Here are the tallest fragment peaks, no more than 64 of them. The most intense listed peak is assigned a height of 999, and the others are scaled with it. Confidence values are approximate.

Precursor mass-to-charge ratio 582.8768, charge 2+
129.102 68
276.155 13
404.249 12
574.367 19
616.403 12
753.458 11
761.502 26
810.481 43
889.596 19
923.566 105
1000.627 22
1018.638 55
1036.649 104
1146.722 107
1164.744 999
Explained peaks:
y1-H2O: 129.102
y2: 276.155
y3: 404.249
parent-NH3++: 574.367
y5: 616.403
y6: 753.458
b7: 761.502
y7: 810.481
b8: 889.596
y8: 923.566
b9-H2O: 1000.627
b9: 1018.638
y9: 1036.649
parent: 1164.744
Best hit: KLLGHLVKEK, 99%
Formula: C54H97N15O13
Cleavages seen: 8 of 9
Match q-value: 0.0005
Observed mass: 1163.739 Da
Order not fixed by the main ion series: L6-V7

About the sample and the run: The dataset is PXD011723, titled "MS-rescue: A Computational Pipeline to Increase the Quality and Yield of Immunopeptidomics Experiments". Sampled organism(s): Homo sapiens. Take into account that no protease digestion was applied to these peptides. What were the spectra measured on? Orbitrap Fusion Lumos.